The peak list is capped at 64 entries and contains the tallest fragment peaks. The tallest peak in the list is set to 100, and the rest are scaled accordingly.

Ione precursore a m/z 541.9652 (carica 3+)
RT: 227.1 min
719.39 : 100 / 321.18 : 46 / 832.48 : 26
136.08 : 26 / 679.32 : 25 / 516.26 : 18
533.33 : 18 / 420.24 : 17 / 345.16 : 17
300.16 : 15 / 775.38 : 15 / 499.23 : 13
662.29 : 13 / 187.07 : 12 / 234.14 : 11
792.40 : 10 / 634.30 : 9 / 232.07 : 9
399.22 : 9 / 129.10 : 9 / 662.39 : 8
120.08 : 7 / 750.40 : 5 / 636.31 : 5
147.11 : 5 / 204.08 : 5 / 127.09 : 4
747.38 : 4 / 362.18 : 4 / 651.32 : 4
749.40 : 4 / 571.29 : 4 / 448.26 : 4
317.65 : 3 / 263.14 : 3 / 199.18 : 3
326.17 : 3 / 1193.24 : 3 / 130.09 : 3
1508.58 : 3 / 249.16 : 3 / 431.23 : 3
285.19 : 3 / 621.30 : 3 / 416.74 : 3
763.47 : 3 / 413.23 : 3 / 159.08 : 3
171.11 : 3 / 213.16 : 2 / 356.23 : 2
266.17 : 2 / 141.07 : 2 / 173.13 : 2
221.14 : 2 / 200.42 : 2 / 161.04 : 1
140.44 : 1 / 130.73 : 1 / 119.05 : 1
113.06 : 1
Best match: C[Carbamidomethyl]ALK[Carbamyl]YLIGELVSSK (leaning, 80%) / [Carbamyl]-C[Carbamidomethyl]ALKYLIGELVSSK (doubtful, 15%)
Too few site-determining ions to place the modification firmly.
What each peak is for the leading candidate: {"719.39": "y7", "321.18": "y3", "832.48": "y8", "136.08": "imm Y", "679.32": "b5", "516.26": "b4", "533.33": "y5", "420.24": "y4", "345.16": "b3", "300.16": "int. IGE", "775.38": "b6-NH3", "499.23": "b4-NH3", "662.29": "b5-NH3", "187.07": "int. GE", "234.14": "y2", "792.40": "b6", "232.07": "b2", "399.22": "int. GELV", "129.10": "y1-H2O", "662.39": "y6", "147.11": "y1", "204.08": "a2", "651.32": "a5", "448.26": "int. LK[Carbamyl]Y", "130.09": "y1-NH3", "285.19": "int. LK[Carbamyl]", "416.74": "y8^2", "159.08": "int. GE-CO", "171.11": "int. IG", "213.16": "int. LV"}

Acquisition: The sample material stems from Homo sapiens. Sample details: strain: LoVo. The protein sample was treated with trypsin for digestion. Fragmented by HCD.